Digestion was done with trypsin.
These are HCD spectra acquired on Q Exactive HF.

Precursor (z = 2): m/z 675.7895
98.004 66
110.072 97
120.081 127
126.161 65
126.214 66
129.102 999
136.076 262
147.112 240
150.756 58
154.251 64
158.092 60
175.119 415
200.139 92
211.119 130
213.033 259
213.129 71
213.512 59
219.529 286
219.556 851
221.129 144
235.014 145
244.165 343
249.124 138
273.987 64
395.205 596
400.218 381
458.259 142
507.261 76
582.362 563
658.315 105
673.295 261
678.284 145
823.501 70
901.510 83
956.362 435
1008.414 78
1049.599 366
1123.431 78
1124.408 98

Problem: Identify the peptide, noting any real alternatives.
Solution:
1. ARDGYDYDGYR: almost certain

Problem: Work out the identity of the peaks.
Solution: 175.12 = y1 | 395.21 = y3 | 673.30 = y5 | 1008.41 = y8 | 1123.43 = y9 | 678.28 = b6 | 956.36 = b8 | 158.09 = y1-17 | 211.12 = b2-17 | 136.08 = immonium Y

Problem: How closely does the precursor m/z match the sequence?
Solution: The theoretical m/z is 675.7891, which gives an error of +0.6 ppm.

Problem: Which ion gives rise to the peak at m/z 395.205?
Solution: Identity of m/z 395.205: y3 - the last 3 residues (GYR), charge 1+.

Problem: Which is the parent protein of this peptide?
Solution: LD40489p (SF2, Q9V3W7), residues 63 to 73.

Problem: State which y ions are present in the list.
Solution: y1, y3, y5, y8 and y9.